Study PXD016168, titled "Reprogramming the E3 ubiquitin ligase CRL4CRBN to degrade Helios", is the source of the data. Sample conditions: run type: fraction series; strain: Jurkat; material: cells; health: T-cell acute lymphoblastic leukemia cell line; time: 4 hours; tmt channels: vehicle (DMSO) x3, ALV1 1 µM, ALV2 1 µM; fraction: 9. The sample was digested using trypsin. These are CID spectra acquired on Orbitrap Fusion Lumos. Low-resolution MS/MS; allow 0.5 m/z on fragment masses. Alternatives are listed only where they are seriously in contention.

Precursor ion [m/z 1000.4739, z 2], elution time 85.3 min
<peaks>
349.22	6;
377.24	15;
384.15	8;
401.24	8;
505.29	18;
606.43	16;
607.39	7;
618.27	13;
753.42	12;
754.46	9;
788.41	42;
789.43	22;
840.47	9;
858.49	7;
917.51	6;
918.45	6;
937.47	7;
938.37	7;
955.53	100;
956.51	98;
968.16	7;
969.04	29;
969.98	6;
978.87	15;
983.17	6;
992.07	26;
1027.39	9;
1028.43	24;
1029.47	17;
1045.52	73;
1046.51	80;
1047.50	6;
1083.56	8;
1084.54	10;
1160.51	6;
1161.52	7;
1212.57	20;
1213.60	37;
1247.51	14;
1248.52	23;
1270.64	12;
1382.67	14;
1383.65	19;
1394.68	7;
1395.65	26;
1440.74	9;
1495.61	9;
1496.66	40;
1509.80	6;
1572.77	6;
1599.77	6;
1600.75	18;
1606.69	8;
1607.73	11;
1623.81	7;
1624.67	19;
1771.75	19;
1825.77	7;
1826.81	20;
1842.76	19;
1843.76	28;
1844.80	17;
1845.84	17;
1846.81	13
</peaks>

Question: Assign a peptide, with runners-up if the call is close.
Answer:
  (tmt)-FQTFSDQEGLGC(cam)PER | 99%

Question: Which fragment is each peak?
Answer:
401.24: y3
618.27: y5
788.41: y7
917.51: y8
1045.52: y9
1160.51: y10
1247.51: y11
1394.68: y12
1495.61: y13
1623.81: y14
377.24: b1
505.29: b2
606.43: b3
753.42: b4
840.47: b5
955.53: b6
1083.56: b7
1212.57: b8
1382.67: b10
1599.77: b12
1825.77: b14
384.15: y3-NH3
1028.43: y9-NH3
1606.69: y14-NH3
937.47: b6-H2O
938.37: b6-NH3
349.22: a1
607.39: b3 isotope
789.43: y7 isotope
1029.47: y9-NH3 isotope